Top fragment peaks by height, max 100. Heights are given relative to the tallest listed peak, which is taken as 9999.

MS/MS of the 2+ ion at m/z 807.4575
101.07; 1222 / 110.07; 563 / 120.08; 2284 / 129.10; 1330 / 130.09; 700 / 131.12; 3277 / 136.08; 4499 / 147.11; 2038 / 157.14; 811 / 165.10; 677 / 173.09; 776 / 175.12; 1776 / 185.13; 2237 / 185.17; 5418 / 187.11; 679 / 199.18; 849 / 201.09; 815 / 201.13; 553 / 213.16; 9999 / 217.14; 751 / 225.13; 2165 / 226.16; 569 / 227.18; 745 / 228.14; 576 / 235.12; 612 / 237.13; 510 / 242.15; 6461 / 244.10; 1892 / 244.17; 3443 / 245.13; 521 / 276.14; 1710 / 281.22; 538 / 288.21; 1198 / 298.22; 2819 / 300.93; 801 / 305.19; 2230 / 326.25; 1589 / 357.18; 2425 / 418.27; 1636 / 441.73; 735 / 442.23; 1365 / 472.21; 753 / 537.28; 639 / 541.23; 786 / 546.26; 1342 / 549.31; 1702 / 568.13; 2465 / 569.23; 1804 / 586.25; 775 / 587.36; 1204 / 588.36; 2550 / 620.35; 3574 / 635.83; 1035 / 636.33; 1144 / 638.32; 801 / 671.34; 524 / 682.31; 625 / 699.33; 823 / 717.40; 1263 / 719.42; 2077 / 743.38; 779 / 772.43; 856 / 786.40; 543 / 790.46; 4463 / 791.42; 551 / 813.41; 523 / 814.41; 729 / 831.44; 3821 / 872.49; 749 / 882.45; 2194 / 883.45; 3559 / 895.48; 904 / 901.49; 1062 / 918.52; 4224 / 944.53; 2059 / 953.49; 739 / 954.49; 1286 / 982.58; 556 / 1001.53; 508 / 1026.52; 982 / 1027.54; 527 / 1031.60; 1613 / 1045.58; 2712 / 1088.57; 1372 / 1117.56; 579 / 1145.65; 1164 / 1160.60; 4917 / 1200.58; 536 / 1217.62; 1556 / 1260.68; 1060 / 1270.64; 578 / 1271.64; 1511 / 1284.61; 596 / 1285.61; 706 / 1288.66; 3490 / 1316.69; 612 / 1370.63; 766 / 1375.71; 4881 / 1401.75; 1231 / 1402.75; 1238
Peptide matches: {"VLIQDTLNESNVLR": 0.99}
Chemical formula: C69H120N20O24; Precursor error: +13.6 ppm; Intensity explained: 31%; Bonds covered: 10 of 13; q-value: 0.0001; Neutral mass: 1612.900 Da
Assigned peaks:
101.07  imm. Q
175.12  y1+
185.17  a2+
213.16  b2+
288.21  y2+
326.25  b3+
357.18  int(IQD)
588.36  y5+
635.83  y11-H2O++
636.33  y11-H2O++ 13C
717.40  y6+
831.44  y7+
944.53  y8+
1045.58  y9+
1160.60  y10+
1270.64  y11-H2O+
1271.64  y11-NH3+
1288.66  y11+
1401.75  y12+
1402.75  y12+ 13C
Likely also present: ALLVESEDAVAQQIK, charge 2, m/z 807.45; its peaks: y1+ 147.11, b2+ 185.13, b3+ 298.22, y5+ 587.36, b10+ 1027.54, y10+ 1088.57, y11+ 1217.62, y12+ 1316.69

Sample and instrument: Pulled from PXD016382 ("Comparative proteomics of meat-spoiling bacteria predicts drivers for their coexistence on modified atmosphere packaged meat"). Sample conditions: material: bacterial cells; medium: meat simulation medium; time: exponential growth phase. Enzyme used for proteolysis: trypsin. Which instrument and fragmentation? Q Exactive HF-X and HCD.